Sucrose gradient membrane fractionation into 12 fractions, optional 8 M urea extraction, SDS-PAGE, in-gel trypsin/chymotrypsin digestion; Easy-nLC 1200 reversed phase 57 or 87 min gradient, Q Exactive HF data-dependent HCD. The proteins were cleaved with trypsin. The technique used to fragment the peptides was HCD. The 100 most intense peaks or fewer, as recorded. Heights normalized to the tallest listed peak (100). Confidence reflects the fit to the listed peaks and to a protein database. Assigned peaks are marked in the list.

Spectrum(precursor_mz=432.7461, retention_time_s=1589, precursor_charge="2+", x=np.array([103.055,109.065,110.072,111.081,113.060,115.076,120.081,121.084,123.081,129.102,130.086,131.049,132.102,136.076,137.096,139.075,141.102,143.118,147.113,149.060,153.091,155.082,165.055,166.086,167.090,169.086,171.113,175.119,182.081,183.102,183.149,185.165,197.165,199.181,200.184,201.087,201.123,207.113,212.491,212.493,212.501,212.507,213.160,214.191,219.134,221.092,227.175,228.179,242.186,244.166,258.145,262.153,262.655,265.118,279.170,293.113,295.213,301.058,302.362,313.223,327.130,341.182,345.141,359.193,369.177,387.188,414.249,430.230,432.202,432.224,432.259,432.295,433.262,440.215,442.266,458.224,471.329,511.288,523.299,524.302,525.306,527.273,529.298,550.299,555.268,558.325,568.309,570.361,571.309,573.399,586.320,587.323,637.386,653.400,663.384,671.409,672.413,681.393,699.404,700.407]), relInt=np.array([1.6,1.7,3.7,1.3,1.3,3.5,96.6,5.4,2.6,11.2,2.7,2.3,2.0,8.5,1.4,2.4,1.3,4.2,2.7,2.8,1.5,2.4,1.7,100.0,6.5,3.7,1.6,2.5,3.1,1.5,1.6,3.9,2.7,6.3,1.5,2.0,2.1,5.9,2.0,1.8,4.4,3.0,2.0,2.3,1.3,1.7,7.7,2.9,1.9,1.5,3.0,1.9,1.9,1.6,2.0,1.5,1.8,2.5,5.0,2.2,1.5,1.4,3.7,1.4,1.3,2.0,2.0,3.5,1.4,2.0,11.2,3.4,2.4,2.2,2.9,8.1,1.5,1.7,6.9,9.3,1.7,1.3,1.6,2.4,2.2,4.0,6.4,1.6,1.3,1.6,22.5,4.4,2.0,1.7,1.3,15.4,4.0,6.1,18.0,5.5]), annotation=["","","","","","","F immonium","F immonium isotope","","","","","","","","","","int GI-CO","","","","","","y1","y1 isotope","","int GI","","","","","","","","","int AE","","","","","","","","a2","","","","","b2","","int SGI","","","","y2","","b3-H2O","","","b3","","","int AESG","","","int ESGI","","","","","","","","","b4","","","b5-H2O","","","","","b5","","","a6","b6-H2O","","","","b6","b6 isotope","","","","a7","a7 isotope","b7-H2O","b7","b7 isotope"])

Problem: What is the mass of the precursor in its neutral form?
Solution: By the relation M = (m/z − 1.00728) × 2, M is 863.478 Da.

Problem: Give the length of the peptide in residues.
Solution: It contains 8 residues.

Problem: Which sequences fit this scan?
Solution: {"KLAESGIF": "very high, 99%"}

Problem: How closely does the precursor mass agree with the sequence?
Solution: The m/z calculates to 432.7449, so the error is +2.7 ppm.